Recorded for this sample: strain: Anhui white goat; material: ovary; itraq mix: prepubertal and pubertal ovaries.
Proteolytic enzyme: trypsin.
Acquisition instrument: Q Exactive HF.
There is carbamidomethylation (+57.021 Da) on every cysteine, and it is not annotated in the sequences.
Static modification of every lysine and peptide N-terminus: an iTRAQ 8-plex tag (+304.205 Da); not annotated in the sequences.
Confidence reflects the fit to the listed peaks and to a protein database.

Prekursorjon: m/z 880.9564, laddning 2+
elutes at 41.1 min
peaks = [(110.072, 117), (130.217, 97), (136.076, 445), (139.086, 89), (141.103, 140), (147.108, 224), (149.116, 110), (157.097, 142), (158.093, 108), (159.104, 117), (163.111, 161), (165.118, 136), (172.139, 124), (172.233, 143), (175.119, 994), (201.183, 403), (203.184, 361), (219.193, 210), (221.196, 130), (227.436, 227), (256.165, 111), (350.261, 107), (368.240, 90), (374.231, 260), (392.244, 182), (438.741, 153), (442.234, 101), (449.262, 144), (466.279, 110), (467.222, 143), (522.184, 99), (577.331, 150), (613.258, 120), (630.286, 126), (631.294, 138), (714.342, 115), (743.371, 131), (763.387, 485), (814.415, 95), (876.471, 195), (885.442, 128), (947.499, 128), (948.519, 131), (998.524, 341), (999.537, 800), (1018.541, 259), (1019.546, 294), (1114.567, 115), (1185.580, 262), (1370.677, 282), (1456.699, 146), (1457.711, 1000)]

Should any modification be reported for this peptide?
No, none.

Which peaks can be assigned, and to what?
136.076 Imm-Y
158.093 y1-NH3
175.119 y1
256.165 LAA internal
392.244 b1
449.262 b2
467.222 y3
577.331 b3
613.258 y4-NH3
630.286 y4
743.371 y5
763.387 b5
814.415 y6
876.471 b6
885.442 y7
947.499 b7
998.524 y8
1018.541 b8
1019.546 b8 M+1

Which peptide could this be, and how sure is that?
SGQADLAAIYYER
Certainty: 99%

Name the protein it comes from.
glycerophosphocholine cholinephosphodiesterase (A0A8C2PCN5), residues 244 to 256; number of other genes with the same peptide: 6.